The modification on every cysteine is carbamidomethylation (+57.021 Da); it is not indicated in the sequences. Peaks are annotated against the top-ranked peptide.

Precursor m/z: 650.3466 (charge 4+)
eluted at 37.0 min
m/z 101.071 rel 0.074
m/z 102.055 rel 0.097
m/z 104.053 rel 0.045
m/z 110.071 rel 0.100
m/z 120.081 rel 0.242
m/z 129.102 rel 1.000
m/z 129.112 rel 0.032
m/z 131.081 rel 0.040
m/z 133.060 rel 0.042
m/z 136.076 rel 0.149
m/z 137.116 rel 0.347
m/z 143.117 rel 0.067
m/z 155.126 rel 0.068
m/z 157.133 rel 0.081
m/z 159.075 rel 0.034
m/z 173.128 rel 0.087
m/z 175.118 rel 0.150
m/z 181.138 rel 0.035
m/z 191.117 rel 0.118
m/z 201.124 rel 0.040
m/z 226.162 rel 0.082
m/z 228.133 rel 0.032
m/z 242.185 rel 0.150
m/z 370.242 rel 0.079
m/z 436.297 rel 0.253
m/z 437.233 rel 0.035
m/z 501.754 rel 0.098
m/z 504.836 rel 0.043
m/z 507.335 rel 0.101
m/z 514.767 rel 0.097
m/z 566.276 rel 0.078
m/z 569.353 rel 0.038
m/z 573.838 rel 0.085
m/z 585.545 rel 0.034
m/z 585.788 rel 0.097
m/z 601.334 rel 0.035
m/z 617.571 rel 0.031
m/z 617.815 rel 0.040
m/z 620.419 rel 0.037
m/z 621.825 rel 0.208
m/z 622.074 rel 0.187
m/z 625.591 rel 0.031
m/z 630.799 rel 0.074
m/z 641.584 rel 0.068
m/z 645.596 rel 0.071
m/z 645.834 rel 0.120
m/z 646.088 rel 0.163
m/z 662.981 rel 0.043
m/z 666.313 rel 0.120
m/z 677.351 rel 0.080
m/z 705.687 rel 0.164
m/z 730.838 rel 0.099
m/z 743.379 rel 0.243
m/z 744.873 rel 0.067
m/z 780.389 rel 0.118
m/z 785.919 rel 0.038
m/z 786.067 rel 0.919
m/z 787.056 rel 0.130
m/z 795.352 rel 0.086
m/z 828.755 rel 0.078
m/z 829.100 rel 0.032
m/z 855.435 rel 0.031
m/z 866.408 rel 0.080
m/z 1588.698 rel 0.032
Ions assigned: 175.12 is y1 +R, 437.23 is y8++, 501.75 is y9++ +E, 566.28 is y10++ +E, 630.80 is y11++ +E, 666.31 is y12++ +A, 730.84 is y13++ +E, 795.35 is y14++ +E, 662.98 is y17+++ +RQL, 705.69 is y18+++ +K, 743.38 is y19+++ +L, 786.07 is y20+++ +Q, 828.76 is y21+++ +K, 621.83 is y21++++, 242.19 is b2 +LK, 370.24 is b3 +Q, 504.84 is b8++, 569.35 is b9++ +E, 855.44 is y8-H2O, 645.60 is precursor-H2O++++, 645.83 is precursor-NH3++++, 101.07 is imm(Q), 102.06 is imm(E), 129.11 is imm(R), 622.07 is y21++++ isotope, 646.09 is precursor-NH3++++ isotope
Possible sequences:
  LKQLKRQLEEAEEEAQRANASR as its M+1 isotope	90%
Calculated monoisotopic mass: 2596.3681 Da
Share of listed intensity explained: 46%
Cleavages seen: 13 of 21
Protein: Myosin-9 (MYH9, P35579)
Protein's organism: Homo sapiens
Measured neutral mass: 2597.357 Da (M+1 peak)
Order not fixed by the main ion series: R6-L8, A15-S21

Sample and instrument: Origin (species): Homo sapiens. Recorded for this sample: material: cell lysate; method: SILAC, Q Exactive; silac pair: MCF-10A vs MCF-7. Proteins were cut into peptides with trypsin. Precursors were fragmented using HCD.